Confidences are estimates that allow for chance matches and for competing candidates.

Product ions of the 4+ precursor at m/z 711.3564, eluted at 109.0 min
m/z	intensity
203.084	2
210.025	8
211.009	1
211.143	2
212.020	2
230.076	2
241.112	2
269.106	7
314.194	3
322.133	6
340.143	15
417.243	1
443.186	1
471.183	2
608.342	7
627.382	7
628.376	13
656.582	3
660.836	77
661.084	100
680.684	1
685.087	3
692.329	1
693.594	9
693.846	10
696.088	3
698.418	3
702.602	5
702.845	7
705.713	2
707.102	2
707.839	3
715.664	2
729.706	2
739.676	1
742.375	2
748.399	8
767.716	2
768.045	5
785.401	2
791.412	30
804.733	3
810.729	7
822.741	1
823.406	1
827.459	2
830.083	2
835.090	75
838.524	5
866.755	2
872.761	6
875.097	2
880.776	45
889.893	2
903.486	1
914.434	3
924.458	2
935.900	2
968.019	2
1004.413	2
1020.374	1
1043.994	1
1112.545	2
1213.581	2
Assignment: AMHMEQYEALRQRELEEAPLIER (confidence 0.99)
Modifications: none
Calculated monoisotopic mass: 2841.3902 Da
Mass error: +2.2 ppm
Cleavages seen: 11 of 22
Neutral mass: 2841.396 Da
Assigned peaks: 661.08 [y21++++ iso1]; 660.84 [y21++++]; 835.09 [y20+++]; 880.78 [y21+++]; 791.41 [y19+++]; 340.14 [b3]; 693.85 [y22++++ iso1]; 693.59 [y22++++]; 748.40 [y18+++]; 608.34 [y15+++]; 269.11 [int MH]; 627.38 [y5]; 322.13 [b3-H2O]; 314.19 [y5++]; 698.42 [y6]; 827.46 [y7]; 707.10 [p-NH3++++]; 1213.58 [b20++]; 924.46 [y22+++]; 241.11 [int MH-CO]; 968.02 [y16-NH3++]; 211.14 [int PL]; 471.18 [b4]; 705.71 [y17+++]; 715.66 [b17+++]; 203.08 [b2]; 443.19 [a4]; 417.24 [y3]; 903.49 [y15-NH3++]

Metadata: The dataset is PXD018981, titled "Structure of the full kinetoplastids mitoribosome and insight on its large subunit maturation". The study's record names Leishmania tarentolae and Trypanosoma cruzi cruzi. The peptides come from proteins digested with trypsin. The mass spectrometer was Q Exactive.